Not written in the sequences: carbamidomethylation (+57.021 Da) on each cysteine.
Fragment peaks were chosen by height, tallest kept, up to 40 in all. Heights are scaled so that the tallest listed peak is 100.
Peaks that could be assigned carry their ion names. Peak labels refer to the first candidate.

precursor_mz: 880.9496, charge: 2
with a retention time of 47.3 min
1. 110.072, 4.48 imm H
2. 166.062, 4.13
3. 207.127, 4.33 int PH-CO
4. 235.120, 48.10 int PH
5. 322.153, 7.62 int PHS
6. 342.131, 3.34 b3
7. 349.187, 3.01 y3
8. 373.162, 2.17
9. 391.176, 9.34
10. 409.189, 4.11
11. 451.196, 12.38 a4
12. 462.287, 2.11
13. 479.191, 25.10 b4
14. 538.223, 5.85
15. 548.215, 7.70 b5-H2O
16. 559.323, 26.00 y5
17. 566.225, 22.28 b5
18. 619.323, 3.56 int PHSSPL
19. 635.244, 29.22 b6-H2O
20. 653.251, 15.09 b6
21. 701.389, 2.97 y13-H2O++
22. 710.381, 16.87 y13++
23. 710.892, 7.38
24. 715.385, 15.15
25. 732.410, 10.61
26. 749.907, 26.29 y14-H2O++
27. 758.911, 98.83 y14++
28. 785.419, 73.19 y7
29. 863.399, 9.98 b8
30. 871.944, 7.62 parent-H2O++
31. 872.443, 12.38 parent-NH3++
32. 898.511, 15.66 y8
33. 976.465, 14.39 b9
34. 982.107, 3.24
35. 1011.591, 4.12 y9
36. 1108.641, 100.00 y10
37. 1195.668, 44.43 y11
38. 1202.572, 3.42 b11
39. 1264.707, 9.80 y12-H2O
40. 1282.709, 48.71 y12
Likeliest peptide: (+42.01)-SDPHSSPLLPEPLSSR - 0.99
Mods: acetylation on the N-terminus
Monoisotopic mass: 1759.8741 Da
Error: +6.0 ppm
Bond coverage: 10 of 15
Protein match: Urea transporter 2 (SLC14A2, Q15849)
Species: Homo sapiens

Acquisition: The sample was taken from Homo sapiens. Protein cleavage by trypsin. Peptide fragmentation: HCD.